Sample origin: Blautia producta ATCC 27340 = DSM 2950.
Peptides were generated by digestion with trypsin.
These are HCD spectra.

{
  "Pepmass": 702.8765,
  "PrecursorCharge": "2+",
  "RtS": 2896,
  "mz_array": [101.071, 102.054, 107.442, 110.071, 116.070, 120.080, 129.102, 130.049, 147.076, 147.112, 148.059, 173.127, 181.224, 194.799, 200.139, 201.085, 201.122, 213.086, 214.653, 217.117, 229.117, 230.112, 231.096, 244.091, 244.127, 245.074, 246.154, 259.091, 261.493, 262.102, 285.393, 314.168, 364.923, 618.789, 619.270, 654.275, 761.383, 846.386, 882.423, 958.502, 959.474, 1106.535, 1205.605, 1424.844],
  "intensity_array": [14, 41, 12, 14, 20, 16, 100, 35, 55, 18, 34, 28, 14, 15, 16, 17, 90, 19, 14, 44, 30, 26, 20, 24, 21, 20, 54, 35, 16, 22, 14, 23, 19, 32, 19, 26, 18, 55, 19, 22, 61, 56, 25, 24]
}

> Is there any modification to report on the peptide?
None to report.

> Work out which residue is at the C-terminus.
Arginine, i.e. R.

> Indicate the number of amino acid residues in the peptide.
12 residues.

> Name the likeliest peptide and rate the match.
1) KAVFLVQEEDAR, 0.99

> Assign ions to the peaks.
{"imm Q": 101.071, "imm E": 102.054, "imm F": 120.080, "b2": 200.139, "y2": 246.154, "y5": 619.270, "y7": 846.386, "y8": 959.474, "y9": 1106.535, "y10": 1205.605}

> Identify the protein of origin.
ABC transporter substrate-binding protein (GXM18_23320, A0ABX6JDH6), residues 239 to 250.

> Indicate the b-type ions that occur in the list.
b2.